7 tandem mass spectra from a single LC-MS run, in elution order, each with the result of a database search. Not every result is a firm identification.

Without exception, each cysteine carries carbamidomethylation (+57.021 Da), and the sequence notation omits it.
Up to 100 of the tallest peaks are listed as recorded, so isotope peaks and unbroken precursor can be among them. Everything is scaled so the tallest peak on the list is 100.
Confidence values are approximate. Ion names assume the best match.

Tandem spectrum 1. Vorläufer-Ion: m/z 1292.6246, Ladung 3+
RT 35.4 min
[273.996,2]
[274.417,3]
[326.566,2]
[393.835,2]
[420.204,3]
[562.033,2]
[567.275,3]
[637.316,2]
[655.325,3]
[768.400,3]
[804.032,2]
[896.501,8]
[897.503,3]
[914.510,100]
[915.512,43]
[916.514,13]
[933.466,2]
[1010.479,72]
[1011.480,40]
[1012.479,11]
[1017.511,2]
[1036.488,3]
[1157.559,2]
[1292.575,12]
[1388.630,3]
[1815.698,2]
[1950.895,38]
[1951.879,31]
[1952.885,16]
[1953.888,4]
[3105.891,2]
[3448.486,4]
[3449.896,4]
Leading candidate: not identified
Measured neutral mass: 3874.852 Da

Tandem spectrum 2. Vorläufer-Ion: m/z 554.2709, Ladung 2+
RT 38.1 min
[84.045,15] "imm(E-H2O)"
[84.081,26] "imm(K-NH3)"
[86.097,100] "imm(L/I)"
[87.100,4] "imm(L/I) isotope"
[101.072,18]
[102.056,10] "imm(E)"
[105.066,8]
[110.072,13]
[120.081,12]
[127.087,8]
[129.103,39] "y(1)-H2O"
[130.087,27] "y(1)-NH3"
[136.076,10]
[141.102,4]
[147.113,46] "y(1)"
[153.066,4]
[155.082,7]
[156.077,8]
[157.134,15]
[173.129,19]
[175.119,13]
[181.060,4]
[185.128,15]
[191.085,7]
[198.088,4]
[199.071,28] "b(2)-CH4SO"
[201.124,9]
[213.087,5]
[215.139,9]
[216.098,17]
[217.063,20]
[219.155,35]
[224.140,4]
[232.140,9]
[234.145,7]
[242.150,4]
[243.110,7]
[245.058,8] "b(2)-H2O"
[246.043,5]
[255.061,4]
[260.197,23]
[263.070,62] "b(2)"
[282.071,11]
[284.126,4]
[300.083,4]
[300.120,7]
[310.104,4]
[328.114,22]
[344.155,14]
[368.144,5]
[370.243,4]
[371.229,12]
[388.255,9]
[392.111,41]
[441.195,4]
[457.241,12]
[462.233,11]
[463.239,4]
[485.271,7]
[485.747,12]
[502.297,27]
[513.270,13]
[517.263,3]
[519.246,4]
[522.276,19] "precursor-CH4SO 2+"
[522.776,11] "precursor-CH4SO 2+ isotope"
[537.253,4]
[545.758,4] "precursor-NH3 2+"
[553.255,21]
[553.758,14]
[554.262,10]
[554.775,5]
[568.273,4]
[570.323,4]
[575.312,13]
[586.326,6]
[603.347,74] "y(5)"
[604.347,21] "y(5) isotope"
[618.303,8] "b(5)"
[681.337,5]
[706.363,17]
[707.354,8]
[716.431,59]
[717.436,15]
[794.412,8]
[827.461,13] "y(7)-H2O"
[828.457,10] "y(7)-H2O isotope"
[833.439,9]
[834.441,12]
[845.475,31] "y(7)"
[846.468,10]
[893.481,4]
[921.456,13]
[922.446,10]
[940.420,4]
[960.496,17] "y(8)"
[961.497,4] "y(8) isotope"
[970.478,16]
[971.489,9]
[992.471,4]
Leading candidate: M[+15.9949]DKNLDEVK
Confidence: possible
Other candidates: -
Measured neutral mass: 1106.527 Da

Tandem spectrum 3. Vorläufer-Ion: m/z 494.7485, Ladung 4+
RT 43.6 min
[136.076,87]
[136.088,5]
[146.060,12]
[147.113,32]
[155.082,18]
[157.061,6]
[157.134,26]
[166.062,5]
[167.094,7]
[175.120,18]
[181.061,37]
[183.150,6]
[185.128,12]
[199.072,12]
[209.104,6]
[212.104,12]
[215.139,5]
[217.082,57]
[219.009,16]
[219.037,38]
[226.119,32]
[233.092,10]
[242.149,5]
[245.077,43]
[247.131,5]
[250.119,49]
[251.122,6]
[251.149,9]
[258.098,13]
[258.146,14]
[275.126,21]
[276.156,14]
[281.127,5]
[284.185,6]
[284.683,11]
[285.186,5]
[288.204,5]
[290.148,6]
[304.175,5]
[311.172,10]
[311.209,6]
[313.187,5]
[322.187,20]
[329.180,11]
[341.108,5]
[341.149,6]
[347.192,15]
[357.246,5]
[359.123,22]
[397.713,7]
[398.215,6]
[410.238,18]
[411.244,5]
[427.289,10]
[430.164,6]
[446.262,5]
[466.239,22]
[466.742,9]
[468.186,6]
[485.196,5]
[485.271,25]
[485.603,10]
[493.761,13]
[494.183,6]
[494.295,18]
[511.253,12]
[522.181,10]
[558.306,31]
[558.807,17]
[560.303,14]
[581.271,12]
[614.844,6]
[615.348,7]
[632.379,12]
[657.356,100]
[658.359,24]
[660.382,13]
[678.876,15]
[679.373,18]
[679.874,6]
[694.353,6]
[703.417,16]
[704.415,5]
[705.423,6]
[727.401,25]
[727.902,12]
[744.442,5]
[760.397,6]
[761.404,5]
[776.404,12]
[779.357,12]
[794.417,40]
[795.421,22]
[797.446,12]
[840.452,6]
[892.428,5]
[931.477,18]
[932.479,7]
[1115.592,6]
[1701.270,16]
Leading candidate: unknown
Measured neutral mass: 1974.965 Da
Seems to contain ions of: DQNYPGAIAIHHPNVAEK [z=4] - 147.11 -> y(1) | 276.16 -> y(2) | 347.19 -> y(3) | 446.26 -> y(4) | 560.30 -> y(5) | 657.36 -> y(6) | 794.42 -> y(7) | 931.48 -> y(8) | 1115.59 -> y(10)

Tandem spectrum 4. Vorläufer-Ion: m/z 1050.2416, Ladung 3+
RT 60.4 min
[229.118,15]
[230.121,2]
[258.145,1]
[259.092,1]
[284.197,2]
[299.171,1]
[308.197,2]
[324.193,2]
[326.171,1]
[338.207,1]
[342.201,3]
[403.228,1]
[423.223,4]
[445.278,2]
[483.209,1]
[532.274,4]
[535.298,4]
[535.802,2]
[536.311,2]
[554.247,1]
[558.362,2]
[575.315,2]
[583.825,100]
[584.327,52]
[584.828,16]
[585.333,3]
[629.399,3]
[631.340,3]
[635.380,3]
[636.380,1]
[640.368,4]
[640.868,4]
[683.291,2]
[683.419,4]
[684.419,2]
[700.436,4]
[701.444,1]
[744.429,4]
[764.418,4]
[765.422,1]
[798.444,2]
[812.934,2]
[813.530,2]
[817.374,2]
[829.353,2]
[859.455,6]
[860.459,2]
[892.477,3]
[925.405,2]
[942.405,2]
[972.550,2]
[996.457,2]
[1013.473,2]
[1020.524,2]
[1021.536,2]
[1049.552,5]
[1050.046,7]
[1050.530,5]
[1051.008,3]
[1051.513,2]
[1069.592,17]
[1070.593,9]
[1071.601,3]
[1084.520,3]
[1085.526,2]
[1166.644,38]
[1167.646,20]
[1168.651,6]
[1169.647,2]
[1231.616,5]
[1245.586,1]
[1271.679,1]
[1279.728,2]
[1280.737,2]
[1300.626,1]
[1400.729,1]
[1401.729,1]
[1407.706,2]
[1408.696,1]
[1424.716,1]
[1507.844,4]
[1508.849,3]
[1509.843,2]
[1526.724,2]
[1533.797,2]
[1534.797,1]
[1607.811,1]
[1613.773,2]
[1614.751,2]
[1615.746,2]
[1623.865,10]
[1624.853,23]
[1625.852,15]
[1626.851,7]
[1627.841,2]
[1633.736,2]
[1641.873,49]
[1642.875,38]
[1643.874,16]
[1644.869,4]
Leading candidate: unidentified
Measured neutral mass: 3147.703 Da

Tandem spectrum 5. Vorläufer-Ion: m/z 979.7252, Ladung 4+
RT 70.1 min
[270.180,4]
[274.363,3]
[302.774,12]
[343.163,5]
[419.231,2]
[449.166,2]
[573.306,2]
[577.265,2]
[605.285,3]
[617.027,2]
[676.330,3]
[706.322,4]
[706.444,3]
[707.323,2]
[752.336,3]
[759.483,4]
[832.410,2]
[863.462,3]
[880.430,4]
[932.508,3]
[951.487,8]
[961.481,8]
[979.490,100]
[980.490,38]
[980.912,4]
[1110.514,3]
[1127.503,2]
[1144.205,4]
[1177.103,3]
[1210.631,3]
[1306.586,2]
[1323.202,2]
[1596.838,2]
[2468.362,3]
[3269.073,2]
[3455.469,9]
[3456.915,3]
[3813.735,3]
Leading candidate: no peptide assigned
Measured neutral mass: 3914.872 Da

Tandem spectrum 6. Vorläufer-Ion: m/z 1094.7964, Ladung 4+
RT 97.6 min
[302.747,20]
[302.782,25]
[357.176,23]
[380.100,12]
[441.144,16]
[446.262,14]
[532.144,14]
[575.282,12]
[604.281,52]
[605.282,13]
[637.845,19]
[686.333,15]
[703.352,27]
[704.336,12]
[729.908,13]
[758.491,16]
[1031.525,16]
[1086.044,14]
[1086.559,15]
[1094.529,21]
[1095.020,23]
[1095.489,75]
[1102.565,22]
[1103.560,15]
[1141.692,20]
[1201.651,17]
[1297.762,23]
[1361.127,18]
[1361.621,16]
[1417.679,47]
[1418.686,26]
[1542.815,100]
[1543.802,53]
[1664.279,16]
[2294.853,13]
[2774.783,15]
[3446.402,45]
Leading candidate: none found
Measured neutral mass: 4375.156 Da

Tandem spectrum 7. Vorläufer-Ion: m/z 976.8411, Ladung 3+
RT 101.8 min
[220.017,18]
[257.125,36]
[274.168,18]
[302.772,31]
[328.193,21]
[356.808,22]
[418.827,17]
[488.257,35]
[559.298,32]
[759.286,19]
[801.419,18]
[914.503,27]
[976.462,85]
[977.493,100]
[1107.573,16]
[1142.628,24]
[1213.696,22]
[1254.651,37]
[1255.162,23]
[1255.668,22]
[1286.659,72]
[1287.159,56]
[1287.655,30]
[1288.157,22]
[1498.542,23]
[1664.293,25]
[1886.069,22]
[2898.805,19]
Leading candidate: no peptide assigned
Measured neutral mass: 2927.501 Da

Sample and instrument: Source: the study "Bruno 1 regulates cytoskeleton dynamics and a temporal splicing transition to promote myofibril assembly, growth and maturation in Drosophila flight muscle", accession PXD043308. The sample was prepared from Drosophila melanogaster. Experimental condition: material: flight muscle. The proteins had been digested by trypsin. Setup: Q Exactive HF, HCD.